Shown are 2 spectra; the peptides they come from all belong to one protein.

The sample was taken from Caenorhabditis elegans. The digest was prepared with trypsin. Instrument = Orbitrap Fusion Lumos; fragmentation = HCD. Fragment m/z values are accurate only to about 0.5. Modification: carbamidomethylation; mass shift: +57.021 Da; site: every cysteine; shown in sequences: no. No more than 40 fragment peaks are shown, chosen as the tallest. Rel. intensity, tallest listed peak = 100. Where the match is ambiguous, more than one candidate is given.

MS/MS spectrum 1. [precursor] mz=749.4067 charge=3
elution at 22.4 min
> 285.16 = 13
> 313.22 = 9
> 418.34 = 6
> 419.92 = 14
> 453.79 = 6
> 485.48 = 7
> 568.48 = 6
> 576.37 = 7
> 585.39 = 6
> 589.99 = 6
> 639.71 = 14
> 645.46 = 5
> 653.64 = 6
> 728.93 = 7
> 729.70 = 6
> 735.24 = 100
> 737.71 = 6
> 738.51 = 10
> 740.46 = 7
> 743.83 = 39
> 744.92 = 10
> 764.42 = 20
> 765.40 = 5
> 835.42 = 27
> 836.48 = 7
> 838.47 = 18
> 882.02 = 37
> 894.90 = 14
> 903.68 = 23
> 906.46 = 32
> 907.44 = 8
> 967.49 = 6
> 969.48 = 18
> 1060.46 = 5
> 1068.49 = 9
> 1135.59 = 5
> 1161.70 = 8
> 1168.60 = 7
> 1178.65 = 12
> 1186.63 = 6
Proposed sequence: AAGLKPTQAMVTK[+43.0058]AAGQEFKR (high)
Marked peaks: 285.16 (y2-H2O or a4), 313.22 (b4), 418.34 (y7 2+), 419.92 (b9 2+), 453.79 (y8 2+), 485.48 (b10 2+), 576.37 (b12-H2O 2+), 585.39 (b12 2+), 589.99 (y10 2+), 740.46 (y13 2+), 743.83 (precursor-H2O 3+), 764.42 (y6), 765.40 (y6 13C), 835.42 (y7), 836.48 (y7 13C), 838.47 (b9), 894.90 (y16-NH3 2+ or y16-H2O 2+), 903.68 (y16 2+), 906.46 (y8), 907.44 (y8 13C), 967.49 (y17 2+), 969.48 (b10), 1060.46 (y9-NH3), 1068.49 (b11), 1178.65 (y10)

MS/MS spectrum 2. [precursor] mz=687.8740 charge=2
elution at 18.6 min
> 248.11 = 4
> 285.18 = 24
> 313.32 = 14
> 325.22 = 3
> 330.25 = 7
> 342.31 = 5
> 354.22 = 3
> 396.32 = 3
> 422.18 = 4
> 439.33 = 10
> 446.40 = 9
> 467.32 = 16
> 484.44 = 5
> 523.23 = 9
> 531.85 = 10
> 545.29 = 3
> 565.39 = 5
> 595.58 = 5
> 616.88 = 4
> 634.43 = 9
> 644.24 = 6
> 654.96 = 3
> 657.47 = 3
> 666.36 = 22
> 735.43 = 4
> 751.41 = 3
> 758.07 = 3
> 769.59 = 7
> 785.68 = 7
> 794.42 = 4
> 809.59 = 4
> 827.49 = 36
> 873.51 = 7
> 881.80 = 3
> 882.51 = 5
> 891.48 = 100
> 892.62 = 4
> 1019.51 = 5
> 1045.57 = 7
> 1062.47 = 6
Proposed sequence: AAGLK[+43.0058]PTQAM[+15.9949]VTK (high)
Marked peaks: 248.11 (y2), 285.18 (a4), 313.32 (b4), 330.25 (y3-NH3), 446.40 (y8 2+), 467.32 (b5-NH3), 484.44 (b5), 531.85 (y9 2+), 565.39 (y5), 616.88 (y11 2+), 794.42 (y7), 873.51 (y8-H2O), 891.48 (y8), 892.62 (y8 13C), 1045.57 (y9-NH3)

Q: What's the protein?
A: Myosin, essential light chain (mlc-3, P53014).

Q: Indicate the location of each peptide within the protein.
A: AAGLKPTQAMVTK (35-47), AAGLKPTQAMVTKAAGQEFKR (35-55).

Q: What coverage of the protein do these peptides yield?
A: 21 of 153 residues, which is 14%.